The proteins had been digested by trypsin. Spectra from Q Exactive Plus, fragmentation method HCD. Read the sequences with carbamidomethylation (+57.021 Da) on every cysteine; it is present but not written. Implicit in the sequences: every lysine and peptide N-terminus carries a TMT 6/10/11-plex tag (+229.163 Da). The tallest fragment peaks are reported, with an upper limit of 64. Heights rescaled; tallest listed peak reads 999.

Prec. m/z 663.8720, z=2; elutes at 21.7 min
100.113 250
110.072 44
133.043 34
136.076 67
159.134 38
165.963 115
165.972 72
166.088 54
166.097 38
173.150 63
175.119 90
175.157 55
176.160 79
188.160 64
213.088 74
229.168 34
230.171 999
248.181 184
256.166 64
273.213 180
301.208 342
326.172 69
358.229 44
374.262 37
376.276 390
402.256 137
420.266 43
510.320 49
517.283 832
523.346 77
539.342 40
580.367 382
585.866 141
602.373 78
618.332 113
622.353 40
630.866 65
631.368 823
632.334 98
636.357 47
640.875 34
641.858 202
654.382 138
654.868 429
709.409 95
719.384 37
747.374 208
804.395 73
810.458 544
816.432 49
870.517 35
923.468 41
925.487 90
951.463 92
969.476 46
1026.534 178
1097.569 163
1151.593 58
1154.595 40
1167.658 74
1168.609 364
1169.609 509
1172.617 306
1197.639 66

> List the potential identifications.
ATDTEGFK
Assignment confidence: 99%

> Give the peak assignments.
230.171 is intact tag, 273.213 is a1, 301.208 is b1, 374.262 is a2, 376.276 is y1, 402.256 is b2, 517.283 is b3, 523.346 is y2, 580.367 is y3, 618.332 is b4, 654.868 is parent-H2O++, 709.409 is y4, 719.384 is a5, 747.374 is b5, 804.395 is b6, 810.458 is y5, 923.468 is a7, 925.487 is y6, 951.463 is b7, 1026.534 is y7

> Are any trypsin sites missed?
The peptide contains none.

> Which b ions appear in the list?
b1, b2, b3, b4, b5, b6 and b7.

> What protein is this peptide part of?
Glyceraldehyde-3-phosphate dehydrogenase (gap, A0A6P1ZJK8), residues 254 to 261.

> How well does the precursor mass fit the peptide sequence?
Since the calculated m/z is 663.8689, the error works out to +4.6 ppm.